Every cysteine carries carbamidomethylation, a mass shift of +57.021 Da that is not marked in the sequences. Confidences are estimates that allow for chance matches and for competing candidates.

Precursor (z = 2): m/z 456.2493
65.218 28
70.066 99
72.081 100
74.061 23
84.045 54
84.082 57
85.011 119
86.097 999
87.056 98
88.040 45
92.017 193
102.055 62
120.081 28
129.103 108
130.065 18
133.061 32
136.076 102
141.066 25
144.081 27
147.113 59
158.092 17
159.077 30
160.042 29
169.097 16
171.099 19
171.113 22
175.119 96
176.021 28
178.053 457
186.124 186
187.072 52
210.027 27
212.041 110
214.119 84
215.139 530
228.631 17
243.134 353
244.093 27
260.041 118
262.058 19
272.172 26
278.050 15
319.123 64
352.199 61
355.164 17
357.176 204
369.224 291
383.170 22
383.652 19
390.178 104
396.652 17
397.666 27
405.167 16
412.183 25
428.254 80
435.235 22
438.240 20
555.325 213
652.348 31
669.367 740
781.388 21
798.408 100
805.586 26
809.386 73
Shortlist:
- LENVSPPR 99%
PTMs: none
Molecular formula: C39H66N12O13
Calculated mass: 910.4872 Da
Backbone bonds with an ion: 7 of 7
From protein: Fibronectin (FN1, P02751)
Taxon: Homo sapiens
What each peak is:
175.119 y1
272.172 y2
369.224 y3
228.631 y4^2
555.325 y5
669.367 y6
798.408 y7
243.134 b2
357.176 b3
158.092 y1-NH3
352.199 y3-NH3
781.388 y7-NH3
215.139 a2
186.124 int NV-CO
214.119 int NV
244.093 int EN
70.066 imm P
72.081 imm V
84.045 imm E-H2O
86.097 imm L/I
87.056 imm N
102.055 imm E

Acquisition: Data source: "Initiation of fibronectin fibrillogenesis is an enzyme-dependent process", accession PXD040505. Sample species: Homo sapiens. The peptides result from digestion with trypsin. Fragmented by HCD.